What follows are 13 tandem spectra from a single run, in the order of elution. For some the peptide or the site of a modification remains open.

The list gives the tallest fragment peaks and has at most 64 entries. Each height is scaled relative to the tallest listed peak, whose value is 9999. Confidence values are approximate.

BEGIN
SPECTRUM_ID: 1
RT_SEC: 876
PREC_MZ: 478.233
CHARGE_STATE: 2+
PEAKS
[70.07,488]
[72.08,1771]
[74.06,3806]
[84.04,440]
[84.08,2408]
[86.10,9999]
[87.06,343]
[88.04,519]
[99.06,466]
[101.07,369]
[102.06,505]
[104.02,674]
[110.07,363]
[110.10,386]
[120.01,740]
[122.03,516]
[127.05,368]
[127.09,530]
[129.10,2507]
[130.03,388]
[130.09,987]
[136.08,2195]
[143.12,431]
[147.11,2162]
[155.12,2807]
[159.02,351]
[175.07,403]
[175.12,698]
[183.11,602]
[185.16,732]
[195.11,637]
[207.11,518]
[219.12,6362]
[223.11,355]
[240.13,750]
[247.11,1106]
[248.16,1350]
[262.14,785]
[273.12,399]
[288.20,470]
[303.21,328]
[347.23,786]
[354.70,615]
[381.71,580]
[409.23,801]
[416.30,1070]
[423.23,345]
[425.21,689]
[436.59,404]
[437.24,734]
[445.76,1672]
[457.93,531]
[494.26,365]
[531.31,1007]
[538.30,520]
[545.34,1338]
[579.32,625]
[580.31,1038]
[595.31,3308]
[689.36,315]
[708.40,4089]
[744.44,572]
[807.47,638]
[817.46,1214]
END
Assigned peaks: no assignments
Candidate peptides: none found

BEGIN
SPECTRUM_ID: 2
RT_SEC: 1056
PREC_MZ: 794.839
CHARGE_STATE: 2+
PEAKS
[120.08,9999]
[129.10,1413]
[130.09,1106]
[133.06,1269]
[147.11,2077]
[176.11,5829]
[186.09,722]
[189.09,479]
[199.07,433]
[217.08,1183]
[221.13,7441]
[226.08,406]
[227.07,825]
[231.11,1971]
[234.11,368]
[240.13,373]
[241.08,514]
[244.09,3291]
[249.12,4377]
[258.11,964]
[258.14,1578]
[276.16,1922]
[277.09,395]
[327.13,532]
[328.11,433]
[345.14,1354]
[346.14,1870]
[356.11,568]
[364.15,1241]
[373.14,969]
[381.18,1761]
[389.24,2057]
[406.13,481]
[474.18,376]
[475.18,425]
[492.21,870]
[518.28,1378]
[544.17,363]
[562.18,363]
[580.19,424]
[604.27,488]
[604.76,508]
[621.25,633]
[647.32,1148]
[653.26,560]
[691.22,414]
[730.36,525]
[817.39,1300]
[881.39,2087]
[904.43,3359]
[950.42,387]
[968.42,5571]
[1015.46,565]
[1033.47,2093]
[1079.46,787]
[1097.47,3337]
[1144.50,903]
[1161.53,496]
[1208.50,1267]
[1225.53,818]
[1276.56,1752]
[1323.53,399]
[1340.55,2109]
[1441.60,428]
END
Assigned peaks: no assignments
Candidate peptides: no reliable match

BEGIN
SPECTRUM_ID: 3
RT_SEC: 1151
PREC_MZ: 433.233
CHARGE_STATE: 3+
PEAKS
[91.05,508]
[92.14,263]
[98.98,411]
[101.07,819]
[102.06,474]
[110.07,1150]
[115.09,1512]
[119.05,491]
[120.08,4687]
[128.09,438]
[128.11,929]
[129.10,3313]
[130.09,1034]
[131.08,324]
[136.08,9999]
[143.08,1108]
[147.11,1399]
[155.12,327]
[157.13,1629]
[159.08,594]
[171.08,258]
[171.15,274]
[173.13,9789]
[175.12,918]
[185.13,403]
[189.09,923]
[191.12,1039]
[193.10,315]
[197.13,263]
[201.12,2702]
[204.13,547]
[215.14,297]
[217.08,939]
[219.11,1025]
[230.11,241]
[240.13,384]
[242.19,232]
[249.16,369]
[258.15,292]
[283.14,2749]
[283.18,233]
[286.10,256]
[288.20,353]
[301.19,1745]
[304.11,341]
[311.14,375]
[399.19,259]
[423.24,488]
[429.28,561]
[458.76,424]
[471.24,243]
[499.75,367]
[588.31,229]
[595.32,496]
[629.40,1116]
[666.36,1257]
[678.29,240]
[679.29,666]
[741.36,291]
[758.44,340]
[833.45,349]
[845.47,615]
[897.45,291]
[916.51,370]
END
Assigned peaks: no assignments
Candidate peptides: no confident match

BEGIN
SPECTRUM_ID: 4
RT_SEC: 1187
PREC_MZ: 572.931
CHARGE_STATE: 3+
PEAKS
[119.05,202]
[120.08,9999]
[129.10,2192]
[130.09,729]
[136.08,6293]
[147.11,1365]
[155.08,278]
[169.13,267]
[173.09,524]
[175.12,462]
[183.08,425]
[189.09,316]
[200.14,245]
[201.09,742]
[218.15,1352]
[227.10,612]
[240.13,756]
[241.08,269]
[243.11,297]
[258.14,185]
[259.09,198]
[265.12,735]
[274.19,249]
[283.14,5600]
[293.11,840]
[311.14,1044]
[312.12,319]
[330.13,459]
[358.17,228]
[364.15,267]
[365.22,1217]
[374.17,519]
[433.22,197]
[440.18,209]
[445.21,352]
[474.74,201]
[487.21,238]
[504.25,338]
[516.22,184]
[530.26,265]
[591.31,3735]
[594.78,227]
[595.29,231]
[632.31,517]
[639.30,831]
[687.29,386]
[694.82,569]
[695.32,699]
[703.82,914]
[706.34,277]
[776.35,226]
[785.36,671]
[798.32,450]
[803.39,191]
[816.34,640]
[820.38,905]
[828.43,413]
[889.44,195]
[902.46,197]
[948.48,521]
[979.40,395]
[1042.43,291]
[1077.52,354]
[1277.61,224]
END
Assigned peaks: no assignments
Candidate peptides: none found

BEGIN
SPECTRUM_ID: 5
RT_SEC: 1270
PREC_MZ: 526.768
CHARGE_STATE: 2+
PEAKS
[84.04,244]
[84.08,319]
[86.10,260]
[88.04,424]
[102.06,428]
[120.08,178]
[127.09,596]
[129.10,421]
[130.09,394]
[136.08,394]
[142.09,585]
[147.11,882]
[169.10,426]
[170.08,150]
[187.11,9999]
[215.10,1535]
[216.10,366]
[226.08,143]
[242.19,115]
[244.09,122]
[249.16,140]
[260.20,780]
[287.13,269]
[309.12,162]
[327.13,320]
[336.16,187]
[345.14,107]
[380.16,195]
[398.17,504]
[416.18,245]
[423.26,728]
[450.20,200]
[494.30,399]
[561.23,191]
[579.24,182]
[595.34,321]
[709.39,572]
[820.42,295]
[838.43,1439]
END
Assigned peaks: no assignments
Candidate peptides: unknown

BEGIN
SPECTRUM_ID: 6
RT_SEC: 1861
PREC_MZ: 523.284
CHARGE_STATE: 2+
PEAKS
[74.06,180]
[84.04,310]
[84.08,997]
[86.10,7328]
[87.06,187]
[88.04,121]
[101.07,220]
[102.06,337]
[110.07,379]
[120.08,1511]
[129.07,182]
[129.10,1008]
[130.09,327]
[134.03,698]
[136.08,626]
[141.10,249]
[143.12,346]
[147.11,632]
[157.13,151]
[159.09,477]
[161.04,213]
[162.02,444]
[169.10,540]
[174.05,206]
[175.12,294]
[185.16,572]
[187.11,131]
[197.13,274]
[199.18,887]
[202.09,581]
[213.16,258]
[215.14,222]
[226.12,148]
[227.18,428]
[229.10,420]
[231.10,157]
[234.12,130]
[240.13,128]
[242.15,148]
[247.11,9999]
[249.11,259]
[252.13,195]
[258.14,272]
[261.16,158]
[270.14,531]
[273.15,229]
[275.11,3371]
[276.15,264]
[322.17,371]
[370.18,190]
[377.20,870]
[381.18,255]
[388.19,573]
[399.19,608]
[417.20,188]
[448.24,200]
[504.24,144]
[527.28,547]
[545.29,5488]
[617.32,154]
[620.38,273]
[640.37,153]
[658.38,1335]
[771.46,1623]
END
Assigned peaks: no assignments
Candidate peptides: no confident match

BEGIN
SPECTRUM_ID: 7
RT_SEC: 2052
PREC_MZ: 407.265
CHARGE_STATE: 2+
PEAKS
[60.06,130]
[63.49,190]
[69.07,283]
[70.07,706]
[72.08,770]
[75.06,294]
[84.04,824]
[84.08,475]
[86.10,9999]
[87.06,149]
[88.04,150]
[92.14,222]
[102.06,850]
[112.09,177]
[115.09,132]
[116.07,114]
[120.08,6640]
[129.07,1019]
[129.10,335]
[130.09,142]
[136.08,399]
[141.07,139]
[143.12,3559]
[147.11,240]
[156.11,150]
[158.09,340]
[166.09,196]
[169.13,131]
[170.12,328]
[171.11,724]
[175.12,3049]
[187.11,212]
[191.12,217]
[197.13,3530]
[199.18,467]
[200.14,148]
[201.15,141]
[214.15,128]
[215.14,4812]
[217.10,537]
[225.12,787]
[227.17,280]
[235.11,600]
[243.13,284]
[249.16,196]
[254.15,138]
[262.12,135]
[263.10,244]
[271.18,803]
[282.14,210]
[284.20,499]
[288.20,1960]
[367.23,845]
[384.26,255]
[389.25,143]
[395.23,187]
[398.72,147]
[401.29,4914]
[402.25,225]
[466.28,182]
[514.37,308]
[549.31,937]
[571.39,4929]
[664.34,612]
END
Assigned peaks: 175.12 (y1 +R) | 288.20 (y2 +L) | 401.29 (y3 +I) | 514.37 (y4 +I) | 571.39 (y5 +G) | 243.13 (b2 +EI) | 158.09 (y1-NH3) | 271.18 (y2-NH3) | 384.26 (y3-NH3) | 225.12 (b2-H2O) | 282.14 (b3-H2O) | 395.23 (b4-H2O) | 102.06 (a1) | 215.14 (a2) | 143.12 (internal IG-CO) | 171.11 (internal IG) | 199.18 (internal II-CO) | 227.17 (internal II) | 284.20 (internal IGI) | 84.04 (imm E-H2O) | 86.10 (imm L/I) | 112.09 (imm R-NH3)
Candidate peptides: {"EIGIILR": "strong, 90%"}
Intensity explained: 64%
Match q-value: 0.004

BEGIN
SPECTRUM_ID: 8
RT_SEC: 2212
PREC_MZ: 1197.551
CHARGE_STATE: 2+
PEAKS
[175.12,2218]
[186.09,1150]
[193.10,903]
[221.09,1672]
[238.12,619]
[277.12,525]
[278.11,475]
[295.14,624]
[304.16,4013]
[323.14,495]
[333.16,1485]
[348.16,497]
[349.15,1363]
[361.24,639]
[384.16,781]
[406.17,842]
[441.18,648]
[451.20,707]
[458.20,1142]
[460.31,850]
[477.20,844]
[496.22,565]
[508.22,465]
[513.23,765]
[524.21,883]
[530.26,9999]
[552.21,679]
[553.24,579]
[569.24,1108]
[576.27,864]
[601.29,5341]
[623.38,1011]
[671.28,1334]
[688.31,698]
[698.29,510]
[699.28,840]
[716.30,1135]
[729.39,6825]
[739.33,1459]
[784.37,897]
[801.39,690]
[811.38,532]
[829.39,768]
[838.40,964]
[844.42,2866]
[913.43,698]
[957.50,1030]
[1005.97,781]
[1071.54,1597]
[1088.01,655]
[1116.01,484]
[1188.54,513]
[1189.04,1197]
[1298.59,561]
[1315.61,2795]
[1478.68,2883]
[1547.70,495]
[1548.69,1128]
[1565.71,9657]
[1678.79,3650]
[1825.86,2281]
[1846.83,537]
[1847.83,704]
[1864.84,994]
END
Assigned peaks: no assignments
Candidate peptides: no confident match

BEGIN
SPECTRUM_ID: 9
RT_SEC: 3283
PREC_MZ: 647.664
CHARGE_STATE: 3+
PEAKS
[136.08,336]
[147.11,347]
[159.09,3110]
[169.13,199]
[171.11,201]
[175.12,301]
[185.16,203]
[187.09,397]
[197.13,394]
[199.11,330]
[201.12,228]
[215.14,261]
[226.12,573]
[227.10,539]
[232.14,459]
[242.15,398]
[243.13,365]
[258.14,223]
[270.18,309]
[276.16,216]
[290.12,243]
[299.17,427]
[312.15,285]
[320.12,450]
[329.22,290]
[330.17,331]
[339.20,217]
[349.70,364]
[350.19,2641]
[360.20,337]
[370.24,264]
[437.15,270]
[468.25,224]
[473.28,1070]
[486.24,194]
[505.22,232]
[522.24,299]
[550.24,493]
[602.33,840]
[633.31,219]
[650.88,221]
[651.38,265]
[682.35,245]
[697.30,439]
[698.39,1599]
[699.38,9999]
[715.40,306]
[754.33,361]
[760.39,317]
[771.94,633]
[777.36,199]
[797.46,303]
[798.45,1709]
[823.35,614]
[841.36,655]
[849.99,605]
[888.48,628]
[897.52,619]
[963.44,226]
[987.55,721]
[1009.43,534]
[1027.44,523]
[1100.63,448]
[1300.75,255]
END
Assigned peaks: no assignments
Candidate peptides: unidentified
Part of the spectrum fits: GAIGVIESLIVKEQNLEK, charge 3, m/z 647.38; its peaks: 147.11 (y1) | 242.15 (b3) | 276.16 (y2) | 299.17 (b4) | 760.39 (y6) | 888.48 (y7) | 987.55 (y8) | 1100.63 (y9) | 1300.75 (y11)

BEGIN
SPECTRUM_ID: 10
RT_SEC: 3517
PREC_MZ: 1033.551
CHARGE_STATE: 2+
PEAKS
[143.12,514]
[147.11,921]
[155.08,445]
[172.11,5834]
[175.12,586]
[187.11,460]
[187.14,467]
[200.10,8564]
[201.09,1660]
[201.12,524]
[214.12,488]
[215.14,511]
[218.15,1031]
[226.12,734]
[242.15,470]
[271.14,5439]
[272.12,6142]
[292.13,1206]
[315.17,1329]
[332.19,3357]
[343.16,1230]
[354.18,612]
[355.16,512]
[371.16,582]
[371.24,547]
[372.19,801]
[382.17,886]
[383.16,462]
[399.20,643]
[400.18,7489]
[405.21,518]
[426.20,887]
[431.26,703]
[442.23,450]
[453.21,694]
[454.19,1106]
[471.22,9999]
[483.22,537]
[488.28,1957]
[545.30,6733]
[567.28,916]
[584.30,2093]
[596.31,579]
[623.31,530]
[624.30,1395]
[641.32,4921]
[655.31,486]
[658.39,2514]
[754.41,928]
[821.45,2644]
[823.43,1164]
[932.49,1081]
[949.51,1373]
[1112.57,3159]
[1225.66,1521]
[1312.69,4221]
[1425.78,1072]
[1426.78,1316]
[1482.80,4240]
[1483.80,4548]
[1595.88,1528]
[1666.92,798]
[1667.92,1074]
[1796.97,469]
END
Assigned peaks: no assignments
Candidate peptides: no reliable match

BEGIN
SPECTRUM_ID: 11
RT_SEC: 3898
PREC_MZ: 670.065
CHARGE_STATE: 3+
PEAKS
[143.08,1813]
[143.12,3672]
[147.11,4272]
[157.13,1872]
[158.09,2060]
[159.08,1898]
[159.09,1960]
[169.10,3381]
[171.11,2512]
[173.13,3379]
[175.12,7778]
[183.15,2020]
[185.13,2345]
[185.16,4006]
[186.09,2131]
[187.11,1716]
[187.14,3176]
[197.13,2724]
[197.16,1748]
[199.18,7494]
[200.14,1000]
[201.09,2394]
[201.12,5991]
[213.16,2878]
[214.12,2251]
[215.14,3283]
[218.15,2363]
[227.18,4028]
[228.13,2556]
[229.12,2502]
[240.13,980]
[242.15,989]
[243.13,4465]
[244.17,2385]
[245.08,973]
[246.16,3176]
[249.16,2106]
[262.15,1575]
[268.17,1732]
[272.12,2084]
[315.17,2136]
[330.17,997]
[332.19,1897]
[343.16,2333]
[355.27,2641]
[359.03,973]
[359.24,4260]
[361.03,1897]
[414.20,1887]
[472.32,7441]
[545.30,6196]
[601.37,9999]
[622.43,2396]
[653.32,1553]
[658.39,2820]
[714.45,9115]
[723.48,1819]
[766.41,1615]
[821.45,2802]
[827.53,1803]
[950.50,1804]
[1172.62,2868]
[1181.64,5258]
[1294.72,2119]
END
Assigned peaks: 175.12 (y1 +R) | 246.16 (y2 +A) | 359.24 (y3 +I) | 472.32 (y4 +L) | 601.37 (y5 +E) | 714.45 (y6 +L) | 827.53 (y7 +L) | 1172.62 (y10 +DDD) | 355.27 (b3 +KLL) | 622.43 (b6 +PAV) | 723.48 (b7 +T) | 1181.64 (b11) | 1294.72 (b12 +L) | 158.09 (y1-NH3) | 218.15 (b4-NH3²⁺) | 268.17 (internal PAV) | 330.17 (internal TID)
Candidate peptides: {"KLLPAVTIDDDLLELIAR": "very strong, 99%"}
Intensity explained: 36%
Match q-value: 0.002

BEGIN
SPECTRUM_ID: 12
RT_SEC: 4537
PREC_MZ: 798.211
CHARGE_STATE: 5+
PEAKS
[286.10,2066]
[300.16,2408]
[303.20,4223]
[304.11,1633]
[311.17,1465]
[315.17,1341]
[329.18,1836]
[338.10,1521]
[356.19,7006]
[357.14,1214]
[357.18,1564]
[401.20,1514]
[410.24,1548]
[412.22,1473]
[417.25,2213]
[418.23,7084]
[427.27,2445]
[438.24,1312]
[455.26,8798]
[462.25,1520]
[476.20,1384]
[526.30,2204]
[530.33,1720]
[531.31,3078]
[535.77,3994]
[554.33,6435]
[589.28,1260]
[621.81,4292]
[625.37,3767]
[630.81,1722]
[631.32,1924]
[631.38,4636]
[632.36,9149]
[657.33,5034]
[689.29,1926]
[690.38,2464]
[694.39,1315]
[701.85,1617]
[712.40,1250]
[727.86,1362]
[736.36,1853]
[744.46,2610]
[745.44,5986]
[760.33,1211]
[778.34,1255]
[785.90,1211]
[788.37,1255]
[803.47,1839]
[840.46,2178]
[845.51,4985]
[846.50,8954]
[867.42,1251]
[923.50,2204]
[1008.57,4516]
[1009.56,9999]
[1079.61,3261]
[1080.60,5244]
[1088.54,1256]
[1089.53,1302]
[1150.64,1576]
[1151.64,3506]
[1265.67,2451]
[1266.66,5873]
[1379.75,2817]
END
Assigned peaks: no assignments
Candidate peptides: no peptide assigned

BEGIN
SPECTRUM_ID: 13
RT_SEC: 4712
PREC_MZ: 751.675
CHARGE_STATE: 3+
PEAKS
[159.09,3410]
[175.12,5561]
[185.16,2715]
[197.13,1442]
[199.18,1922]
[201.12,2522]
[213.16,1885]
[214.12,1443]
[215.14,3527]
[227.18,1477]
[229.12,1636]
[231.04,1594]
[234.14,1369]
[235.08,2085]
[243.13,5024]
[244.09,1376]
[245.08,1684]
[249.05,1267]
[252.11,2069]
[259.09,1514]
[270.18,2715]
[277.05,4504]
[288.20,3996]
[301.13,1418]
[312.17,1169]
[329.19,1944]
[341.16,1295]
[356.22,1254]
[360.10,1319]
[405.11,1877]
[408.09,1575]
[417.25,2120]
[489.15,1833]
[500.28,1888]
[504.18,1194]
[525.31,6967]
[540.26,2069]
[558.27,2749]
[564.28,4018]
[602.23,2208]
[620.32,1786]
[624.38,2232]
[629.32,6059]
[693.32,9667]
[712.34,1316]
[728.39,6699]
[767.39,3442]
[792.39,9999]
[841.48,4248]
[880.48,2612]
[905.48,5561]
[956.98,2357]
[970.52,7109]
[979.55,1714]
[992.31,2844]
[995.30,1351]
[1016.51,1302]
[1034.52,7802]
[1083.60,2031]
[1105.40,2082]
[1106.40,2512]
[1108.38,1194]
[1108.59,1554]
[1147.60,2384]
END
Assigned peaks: no assignments
Candidate peptides: none found

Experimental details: Sample conditions: organism: SEM1b microbial consortium (Ruminiclostridium thermocellum, Coprothermobacter proteolyticus, Methanothermobacter thermautotrophicus and others); material: cells from culture; medium: spruce cellulose medium; time: 23 h. Proteins were proteolysed with trypsin. Acquisition: HCD on Q Exactive.